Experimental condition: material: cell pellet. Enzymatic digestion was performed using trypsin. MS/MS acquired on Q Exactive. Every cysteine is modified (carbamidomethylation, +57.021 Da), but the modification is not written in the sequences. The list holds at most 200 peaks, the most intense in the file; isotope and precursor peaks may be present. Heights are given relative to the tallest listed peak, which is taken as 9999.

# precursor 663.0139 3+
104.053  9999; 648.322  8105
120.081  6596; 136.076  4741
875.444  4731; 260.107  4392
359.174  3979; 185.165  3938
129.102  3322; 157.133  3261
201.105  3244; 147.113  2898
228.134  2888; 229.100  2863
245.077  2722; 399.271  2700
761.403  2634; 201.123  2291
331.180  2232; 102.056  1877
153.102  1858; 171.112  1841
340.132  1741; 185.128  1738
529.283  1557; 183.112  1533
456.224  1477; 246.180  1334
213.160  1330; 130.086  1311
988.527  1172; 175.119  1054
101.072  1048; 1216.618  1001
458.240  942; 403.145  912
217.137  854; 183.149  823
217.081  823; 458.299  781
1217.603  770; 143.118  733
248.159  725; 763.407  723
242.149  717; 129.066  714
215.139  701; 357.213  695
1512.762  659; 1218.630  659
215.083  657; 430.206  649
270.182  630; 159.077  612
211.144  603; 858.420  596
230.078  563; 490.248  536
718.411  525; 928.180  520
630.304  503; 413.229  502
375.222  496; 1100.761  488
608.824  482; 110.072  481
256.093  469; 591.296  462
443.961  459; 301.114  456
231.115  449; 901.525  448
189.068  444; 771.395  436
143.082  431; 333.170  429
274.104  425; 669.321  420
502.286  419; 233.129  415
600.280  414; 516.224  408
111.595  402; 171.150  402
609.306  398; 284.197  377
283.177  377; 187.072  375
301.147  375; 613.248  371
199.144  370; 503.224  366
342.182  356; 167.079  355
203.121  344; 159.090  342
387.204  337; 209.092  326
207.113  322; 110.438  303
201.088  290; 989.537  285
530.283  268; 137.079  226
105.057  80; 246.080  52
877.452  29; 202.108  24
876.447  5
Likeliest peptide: AGMVVAIEPMINLGTDEVK (confidence 99%)
Modified residues: none
Molecular formula: C86H147N21O28S2
Theoretical neutral mass: 1986.0166 Da
Error: +1.7 ppm
Backbone bonds with an ion: 15 of 18
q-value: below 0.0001
Precursor neutral mass: 1986.020 Da
Identified fragments:
147.113: y_1
246.180: y_2
375.222: y_3
490.248: y_4
591.296: y_5
648.322: y_6
761.403: y_7
875.444: y_8
988.527: y_9
1216.618: y_11
129.066: b_2
260.107: b_3
359.174: b_4
458.240: b_5
529.283: b_6
771.395: b_8
129.102: y_1-H2O
130.086: y_1-NH3
357.213: y_3-H2O
630.304: y_6-H2O
858.420: y_8-NH3
1512.762: y_14-NH3
101.072: a_2
331.180: a_4
256.093: GTD-H2O internal
270.182: VVA internal
274.104: GTD internal
284.197: VAI internal
342.182: PMI internal
387.204: GMVV internal
403.145: GTDE internal
456.224: PMIN internal
102.056: imm. E
104.053: imm. M
105.057: imm. M+i
530.283: b_6+i
876.447: y_8+i
989.537: y_9+i